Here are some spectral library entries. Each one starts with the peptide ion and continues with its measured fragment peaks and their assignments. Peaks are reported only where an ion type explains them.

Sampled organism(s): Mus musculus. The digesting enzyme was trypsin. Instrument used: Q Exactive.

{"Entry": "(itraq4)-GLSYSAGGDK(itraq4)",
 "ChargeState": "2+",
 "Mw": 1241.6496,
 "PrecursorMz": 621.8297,
 "mz_array": [136.08, 145.11, 174.13, 202.13, 287.22, 291.21, 315.21, 374.25, 384.24, 388.23, 402.25, 406.24, 463.26, 520.28, 537.32, 547.30, 565.31, 591.32, 612.83, 634.33, 652.34, 678.35, 705.37, 723.38, 841.42, 928.45, 952.45, 1041.53],
 "intensity_array": [12, 33, 8, 25, 16, 100, 13, 8, 23, 4, 22, 6, 9, 27, 9, 9, 6, 22, 5, 9, 7, 26, 4, 4, 14, 18, 7, 5],
 "annotation": ["immonium Y", "whole tag", "a1", "b1", "a2", "y1", "b2", "a3", "b3-H2O", "y2-H2O", "b3", "y2", "y3", "y4", "a4", "b4-H2O", "b4", "y5", "p-H2O²⁺", "b5-H2O", "b5", "y6", "b6-H2O", "b6", "y7", "y8", "b9", "y9"]}
Match confidence: 99%

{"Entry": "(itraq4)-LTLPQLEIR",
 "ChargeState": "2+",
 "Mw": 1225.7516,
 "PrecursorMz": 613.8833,
 "mz_array": [101.07, 102.06, 145.11, 158.09, 175.12, 230.20, 258.19, 271.18, 288.20, 339.20, 341.23, 359.24, 444.33, 454.32, 468.24, 472.33, 530.33, 581.33, 604.88, 697.44, 738.42, 755.44, 868.53, 969.57],
 "intensity_array": [5, 4, 32, 10, 45, 9, 16, 6, 34, 10, 9, 20, 10, 7, 13, 21, 4, 5, 4, 5, 9, 100, 19, 58],
 "annotation": ["immonium Q", "immonium E", "whole tag", "y1-NH3", "y1", "a1", "b1", "y2-NH3", "y2", "LPQ internal", "b2-H2O", "b2", "a3", "b3-H2O", "PQLE internal", "b3", "y4", "PQLEI internal", "p-H2O²⁺", "b5", "y6-NH3", "y6", "y7", "y8"]}
Match confidence: 99%